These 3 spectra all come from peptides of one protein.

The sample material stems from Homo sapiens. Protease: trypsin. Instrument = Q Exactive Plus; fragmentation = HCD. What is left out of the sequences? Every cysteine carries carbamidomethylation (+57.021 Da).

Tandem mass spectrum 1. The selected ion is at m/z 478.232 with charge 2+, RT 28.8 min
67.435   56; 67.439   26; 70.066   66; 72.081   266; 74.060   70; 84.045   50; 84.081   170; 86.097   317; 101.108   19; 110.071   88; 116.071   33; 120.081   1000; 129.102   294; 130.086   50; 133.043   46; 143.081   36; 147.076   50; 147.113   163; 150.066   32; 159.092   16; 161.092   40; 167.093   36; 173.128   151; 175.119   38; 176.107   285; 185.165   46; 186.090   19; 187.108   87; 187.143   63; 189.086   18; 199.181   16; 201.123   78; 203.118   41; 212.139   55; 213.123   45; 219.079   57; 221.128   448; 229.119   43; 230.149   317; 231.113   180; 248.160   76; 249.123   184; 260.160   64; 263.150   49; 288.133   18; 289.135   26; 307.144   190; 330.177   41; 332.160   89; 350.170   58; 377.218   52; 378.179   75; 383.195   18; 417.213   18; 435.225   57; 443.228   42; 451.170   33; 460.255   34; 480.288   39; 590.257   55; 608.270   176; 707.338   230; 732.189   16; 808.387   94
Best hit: FTVETACK 0.99
Fragment assignments: imm(V) at 72.081; imm(T) at 74.060; imm(E-H2O) at 84.045; imm(K-NH3) at 84.081; imm(K) at 101.108; imm(F) at 120.081; y1-H2O at 129.102; y1-NH3 at 130.086; imm(C(cam)) at 133.043; y1 at 147.113; internal-TV-CO at 173.128; internal-TV at 201.123; a2 at 221.128; internal-VE at 229.119; b2-H2O at 231.113; b2 at 249.123; y2-H2O at 289.135; y2 at 307.144; b3-H2O at 330.177; y3 at 378.179; y5-H2O at 590.257; y5 at 608.270; y6 at 707.338; y7 at 808.387

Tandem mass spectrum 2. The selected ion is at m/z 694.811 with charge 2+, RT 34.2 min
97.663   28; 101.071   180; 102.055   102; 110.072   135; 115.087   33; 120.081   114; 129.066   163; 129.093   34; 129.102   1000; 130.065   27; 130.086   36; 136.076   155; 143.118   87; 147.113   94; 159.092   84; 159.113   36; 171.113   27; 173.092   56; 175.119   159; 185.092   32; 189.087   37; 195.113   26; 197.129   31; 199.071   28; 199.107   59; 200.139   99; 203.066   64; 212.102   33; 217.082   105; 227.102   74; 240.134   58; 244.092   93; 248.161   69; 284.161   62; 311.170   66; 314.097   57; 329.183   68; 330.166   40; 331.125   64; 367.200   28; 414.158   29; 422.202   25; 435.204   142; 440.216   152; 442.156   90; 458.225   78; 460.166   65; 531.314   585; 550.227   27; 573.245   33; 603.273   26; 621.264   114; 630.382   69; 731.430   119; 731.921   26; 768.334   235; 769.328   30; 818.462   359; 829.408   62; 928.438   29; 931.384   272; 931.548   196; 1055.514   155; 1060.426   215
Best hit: EAKEYFADMER 0.99
Fragment assignments: a1 at 102.055; imm(F) at 120.081; imm(Y) at 136.076; a2 at 173.092; y1 at 175.119; b3-H2O at 311.170; b3 at 329.183; y3 at 435.204; b4-H2O at 440.216; b4 at 458.225; y4 at 550.227; b5-H2O at 603.273; y5 at 621.264; y6 at 768.334; y7 at 931.384; y8 at 1060.426

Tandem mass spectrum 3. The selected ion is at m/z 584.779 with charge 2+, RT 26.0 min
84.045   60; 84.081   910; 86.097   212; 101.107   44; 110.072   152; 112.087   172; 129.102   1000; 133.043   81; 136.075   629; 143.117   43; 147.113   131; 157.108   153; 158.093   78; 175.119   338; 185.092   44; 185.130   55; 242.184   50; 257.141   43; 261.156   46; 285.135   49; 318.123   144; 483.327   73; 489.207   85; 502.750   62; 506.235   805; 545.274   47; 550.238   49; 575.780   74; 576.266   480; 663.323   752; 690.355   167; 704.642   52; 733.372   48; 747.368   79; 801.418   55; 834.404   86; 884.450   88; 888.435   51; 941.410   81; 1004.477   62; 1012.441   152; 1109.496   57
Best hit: RAYDLAGSCR 0.99
Fragment assignments: imm(L/I) at 86.097; imm(R-NH3) at 112.087; imm(C(cam)) at 133.043; imm(Y) at 136.075; y1-H2O at 157.108; y1-NH3 at 158.093; y1 at 175.119; internal-LA at 185.130; y2-NH3 at 318.123; b4-NH3 at 489.207; b4 at 506.235; y5 at 550.238; p-H2O++ at 575.780; p-NH3++ at 576.266; y6 at 663.323; b6 at 690.355; b7 at 747.368; b8 at 834.404; y8 at 941.410; y9 at 1012.441

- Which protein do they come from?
  DNA topoisomerase 2-beta (TOP2B, Q02880).